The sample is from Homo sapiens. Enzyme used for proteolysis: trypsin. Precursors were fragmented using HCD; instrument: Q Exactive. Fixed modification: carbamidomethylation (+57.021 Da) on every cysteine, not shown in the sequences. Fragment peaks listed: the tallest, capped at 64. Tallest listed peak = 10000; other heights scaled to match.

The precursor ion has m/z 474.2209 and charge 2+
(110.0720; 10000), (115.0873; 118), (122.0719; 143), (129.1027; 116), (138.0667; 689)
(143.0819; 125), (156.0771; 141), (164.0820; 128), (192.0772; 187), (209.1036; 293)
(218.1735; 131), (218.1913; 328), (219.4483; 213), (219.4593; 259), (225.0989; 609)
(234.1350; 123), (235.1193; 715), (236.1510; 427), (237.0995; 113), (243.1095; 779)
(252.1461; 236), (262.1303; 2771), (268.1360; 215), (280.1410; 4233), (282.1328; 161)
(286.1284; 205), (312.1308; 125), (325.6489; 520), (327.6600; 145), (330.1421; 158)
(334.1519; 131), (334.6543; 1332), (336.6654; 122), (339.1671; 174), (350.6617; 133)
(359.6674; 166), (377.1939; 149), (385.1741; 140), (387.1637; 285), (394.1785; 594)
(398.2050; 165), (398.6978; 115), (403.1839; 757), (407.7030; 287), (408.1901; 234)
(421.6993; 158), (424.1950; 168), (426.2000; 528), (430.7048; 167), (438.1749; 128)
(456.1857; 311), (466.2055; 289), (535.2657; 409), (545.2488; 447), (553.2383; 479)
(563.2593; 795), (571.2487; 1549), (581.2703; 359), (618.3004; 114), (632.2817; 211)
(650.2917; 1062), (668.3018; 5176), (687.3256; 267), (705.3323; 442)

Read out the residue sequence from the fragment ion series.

The precursor sits at m/z 474.2209 with charge 2+, so the neutral mass is 946.427 Da.

y series read C-terminus first; origin at water plus a proton (19.018):
y2 243.1095: +224.0917 = a gap that fits H + S (order open)
y3 330.1421: +87.0326 = S
y4 387.1637: +57.0216 = G
y6 571.2487: +184.0850 = a gap that fits P + S (order open)
y7 668.3018: +97.0531 = P
How far from the last y ion to MH+? 279.13 = a gap of unknown composition

Starting from a proton (1.007), the b series reads from the N-terminus:
b2 143.0819: +142.0746 = perhaps A + A
b3 280.1410: +137.0591 = H
b4 377.1939: +97.0529 = P
b? 618.3004: +241.1065 = a gap of unknown composition
b? 705.3323: +87.0319 = S
The gap from the last b ion to the whole peptide (MH+, less water) is 224.09, which corresponds to a gap that fits H + S (order open)

Result: [142.0746 Da]HP[184.0850 Da]GS[224.0917 Da], incomplete where a mass is shown.

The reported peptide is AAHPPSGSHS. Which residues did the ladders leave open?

Gap 142.0746 -> AA (142.074)
Gap 184.0850 -> PS (184.085)
Gap 224.0917 -> HS (224.091)
Calculated mass 946.426 Da; observed 946.427 Da.

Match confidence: confident, 99%
Ion assignments: 243.1095 = y2, 330.1421 = y3, 387.1637 = y4, 571.2487 = y6, 286.1284 = y6++, 668.3018 = y7, 334.6543 = y7++, 403.1839 = y8++, 143.0819 = b2, 280.1410 = b3, 377.1939 = b4, 618.3004 = b7, 705.3323 = b8, 421.6993 = b9++, 225.0989 = y2-H2O, 312.1308 = y3-H2O, 456.1857 = y5-H2O, 553.2383 = y6-H2O, 650.2917 = y7-H2O, 325.6489 = y7-H2O++, 394.1785 = y8-H2O++, 262.1303 = b3-H2O, 687.3256 = b8-H2O, 115.0873 = a2, 252.1461 = a3, 209.1036 = internal AH, 235.1193 = internal HP, 339.1671 = internal PPSG, 426.2000 = internal PPSGS, 466.2055 = internal PSGSH, 563.2593 = internal PPSGSH, 110.0720 = immonium H